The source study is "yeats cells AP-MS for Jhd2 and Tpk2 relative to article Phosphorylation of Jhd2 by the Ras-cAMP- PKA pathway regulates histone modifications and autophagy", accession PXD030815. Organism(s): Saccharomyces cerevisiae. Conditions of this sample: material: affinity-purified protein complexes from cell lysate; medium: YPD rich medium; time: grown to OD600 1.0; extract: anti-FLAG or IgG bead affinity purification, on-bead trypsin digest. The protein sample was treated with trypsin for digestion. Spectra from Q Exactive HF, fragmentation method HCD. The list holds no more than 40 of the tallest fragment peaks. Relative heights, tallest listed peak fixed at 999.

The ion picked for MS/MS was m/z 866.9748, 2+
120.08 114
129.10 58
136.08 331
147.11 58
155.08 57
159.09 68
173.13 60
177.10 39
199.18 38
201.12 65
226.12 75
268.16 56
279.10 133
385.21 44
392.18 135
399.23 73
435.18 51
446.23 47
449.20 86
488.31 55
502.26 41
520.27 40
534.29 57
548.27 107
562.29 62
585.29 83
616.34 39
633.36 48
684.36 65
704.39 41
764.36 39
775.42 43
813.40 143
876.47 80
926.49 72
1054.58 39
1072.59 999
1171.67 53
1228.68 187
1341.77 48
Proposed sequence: YDILGVPVTATDVEIK
Reliability: very strong, 99%
PTMs: none; Mass error: +3.2 ppm; Matched intensity: 68%; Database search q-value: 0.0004; Protein match: Mitochondrial protein import protein MAS5 (YDJ1, P25491); Position in protein: 8-23; Measured neutral mass: 1731.935 Da; Specificity: one end was not made by the enzyme; Stretches of unproven order: Y1-D2, P7-V8, T11-D12, V13-I15
Ions assigned:
y1	147.11
y4	488.31
y6	704.39
y7	775.42
y8	876.47
y10	1072.59
y11	1171.67
y12	1228.68
y13	1341.77
b2	279.10
b3	392.18
b5	562.29
y1-H2O	129.10
y10-H2O	1054.58
a5	534.29
VT-CO internal	173.13
VT internal	201.12
DILG internal	399.23
PVTATD internal	585.29
Imm-Y	136.08